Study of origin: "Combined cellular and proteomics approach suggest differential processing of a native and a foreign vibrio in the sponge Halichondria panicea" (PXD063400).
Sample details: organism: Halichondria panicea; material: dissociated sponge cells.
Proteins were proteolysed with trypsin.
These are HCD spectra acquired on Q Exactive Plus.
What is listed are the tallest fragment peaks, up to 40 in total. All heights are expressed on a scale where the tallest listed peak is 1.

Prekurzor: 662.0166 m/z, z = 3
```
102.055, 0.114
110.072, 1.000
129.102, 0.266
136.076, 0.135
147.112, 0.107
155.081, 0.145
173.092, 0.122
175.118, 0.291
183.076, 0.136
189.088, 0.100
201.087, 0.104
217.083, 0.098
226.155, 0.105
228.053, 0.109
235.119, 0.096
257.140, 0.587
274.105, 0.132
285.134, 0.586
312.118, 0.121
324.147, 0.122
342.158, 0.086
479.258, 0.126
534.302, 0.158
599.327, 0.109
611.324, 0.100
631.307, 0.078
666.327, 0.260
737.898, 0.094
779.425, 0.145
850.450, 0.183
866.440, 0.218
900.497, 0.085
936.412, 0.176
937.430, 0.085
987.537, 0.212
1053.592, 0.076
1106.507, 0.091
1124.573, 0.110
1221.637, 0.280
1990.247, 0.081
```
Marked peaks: 175.12 [y1], 534.30 [y4], 900.50 [y7], 987.54 [y8], 1221.64 [y10], 611.32 [y10(2+)], 737.90 [y13(2+)], 850.45 [y16(2+)], 285.13 [b2], 342.16 [b3], 324.15 [b3-H2O], 257.14 [a2], 155.08 [internal GP], 226.16 [internal KP], 235.12 [internal PH], 110.07 [imm(H)], 136.08 [imm(Y)]
Suggested sequence: HFGPAPGVPHSHTKPYVR
Chance of being right: 90%
Runners-up: -
Modified residues: none | Molecular formula: C92H134N28O22 | Theoretical neutral mass: 1983.0227 Da | Explained intensity: 59% | Observed mass: 1983.028 Da